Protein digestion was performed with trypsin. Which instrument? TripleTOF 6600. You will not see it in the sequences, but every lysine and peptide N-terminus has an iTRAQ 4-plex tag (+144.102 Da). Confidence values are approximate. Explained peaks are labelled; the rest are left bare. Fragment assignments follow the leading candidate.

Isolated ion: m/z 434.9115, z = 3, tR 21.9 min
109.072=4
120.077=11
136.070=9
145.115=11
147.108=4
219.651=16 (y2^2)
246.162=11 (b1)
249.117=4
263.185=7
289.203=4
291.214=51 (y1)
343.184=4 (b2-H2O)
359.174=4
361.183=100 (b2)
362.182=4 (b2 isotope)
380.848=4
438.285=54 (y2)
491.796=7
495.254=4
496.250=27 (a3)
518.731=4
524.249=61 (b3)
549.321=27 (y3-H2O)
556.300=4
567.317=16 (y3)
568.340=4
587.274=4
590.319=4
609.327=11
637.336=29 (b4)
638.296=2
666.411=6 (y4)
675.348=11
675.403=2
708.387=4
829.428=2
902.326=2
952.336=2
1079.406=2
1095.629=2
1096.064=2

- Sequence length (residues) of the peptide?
  A total of 8 residues.

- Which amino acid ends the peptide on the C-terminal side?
  Lysine, K.

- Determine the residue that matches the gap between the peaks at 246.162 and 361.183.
  The observed gap, 115.021, agrees with the residue mass of aspartate (D), 115.027.

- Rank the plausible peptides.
  1. TDYLVEFK (0.99)

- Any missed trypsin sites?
  No, none.